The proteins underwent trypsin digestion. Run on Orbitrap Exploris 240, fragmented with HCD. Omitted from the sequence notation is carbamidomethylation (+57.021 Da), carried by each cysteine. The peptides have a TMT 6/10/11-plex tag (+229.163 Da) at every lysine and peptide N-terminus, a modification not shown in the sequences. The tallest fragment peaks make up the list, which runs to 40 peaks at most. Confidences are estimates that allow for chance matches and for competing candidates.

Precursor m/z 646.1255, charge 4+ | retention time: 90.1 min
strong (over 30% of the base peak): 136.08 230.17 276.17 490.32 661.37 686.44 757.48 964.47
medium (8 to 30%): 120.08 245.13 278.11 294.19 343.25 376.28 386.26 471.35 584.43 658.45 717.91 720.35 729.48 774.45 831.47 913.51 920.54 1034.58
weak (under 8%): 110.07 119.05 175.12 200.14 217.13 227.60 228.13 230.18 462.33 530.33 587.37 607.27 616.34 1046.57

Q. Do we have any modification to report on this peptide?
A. Nope.

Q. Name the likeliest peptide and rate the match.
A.
1) LFPVAYNLIKPFLSEDTR (0.99)

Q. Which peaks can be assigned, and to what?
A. [(120.08, "Imm-F"), (136.08, "Imm-Y"), (175.12, "y1"), (200.14, "int(NL-CO)"), (217.13, "int(FP-CO)"), (228.13, "int(NL)"), (230.17, "whole tag"), (245.13, "int(FP)"), (276.17, "y2"), (278.11, "int(YN)"), (343.25, "b1"), (462.33, "a2"), (471.35, "int(IK)"), (490.32, "b2"), (584.43, "int(LIK)"), (587.37, "b3"), (607.27, "y5"), (658.45, "a4"), (661.37, "y9^2+"), (686.44, "b4"), (717.91, "y10^2+"), (720.35, "y6"), (729.48, "a5"), (757.48, "b5"), (774.45, "y11^2+"), (831.47, "y12^2+"), (920.54, "b6"), (964.47, "y8"), (1034.58, "b7")]

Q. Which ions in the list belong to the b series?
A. b1, b2, b3, b4, b5, b6 and b7.

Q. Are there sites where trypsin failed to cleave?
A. The peptide contains none.

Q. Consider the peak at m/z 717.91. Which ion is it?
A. That's y10^2+ at m/z 717.91, in other words the last 10 residues (IKPFLSEDTR), charge 2+.